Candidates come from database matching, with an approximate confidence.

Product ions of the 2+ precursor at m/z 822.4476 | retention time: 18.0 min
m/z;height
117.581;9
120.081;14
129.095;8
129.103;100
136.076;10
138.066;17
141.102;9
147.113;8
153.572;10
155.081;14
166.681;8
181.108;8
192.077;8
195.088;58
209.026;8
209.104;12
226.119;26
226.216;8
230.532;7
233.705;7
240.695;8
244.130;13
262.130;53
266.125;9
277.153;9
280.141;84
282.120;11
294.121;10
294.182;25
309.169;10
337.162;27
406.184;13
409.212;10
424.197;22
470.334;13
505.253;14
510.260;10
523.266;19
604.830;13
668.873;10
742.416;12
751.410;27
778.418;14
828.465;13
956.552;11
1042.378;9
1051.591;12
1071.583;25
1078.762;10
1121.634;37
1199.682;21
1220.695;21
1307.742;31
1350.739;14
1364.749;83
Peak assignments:
| m/z | ion |
|---|---|
| 294.182 | y2 +KF |
| 409.212 | y3 +D |
| 510.260 | y4 +T |
| 1121.634 | y10 |
| 1220.695 | y11 +V |
| 1307.742 | y12 +S |
| 1364.749 | y13 +G |
| 751.410 | y14++ +H |
| 280.141 | b3 +AAH |
| 337.162 | b4 +G |
| 424.197 | b5 +S |
| 523.266 | b6 +V |
| 1350.739 | b14 |
| 277.153 | y2-NH3 |
| 742.416 | y14-H2O++ |
| 778.418 | y15-NH3++ |
| 262.130 | b3-H2O |
| 406.184 | b5-H2O |
| 505.253 | b6-H2O |
| 309.169 | a4 |
| 181.108 | AH-CO internal |
| 195.088 | HG internal |
| 209.104 | AH internal |
| 244.130 | DK internal |
| 266.125 | AHG internal |
| 282.120 | HGS internal |
| 120.081 | imm. F |
Interpretation: AAHGSVASARIITDKF
ID confidence: confident, 99%
Modifications: none
Molecular formula: C72H118N22O22
Bond coverage: 8 of 15
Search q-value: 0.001
From protein: Putative RNA-binding protein RbpA (rbpA, A0A0K2GGK5)
Residues: 24-39
Protein's organism: Nitrospira moscoviensis
Observed mass: 1642.881 Da

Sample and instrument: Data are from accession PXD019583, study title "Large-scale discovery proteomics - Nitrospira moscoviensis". Organism of origin: Nitrospira moscoviensis. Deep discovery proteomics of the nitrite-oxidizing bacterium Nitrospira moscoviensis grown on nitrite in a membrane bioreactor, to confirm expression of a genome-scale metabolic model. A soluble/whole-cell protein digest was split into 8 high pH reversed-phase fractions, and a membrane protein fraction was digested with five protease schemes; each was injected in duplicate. Experimental condition: strain: M-1; genome: NZ_CP011801.1; material: cells; medium: NOB mineral salts medium with nitrite; setting: membrane bioreactor, steady state; extract: membrane protein fraction (DDM solubilised). The proteins underwent chymotrypsin digestion. The peptides were measured on Q Exactive.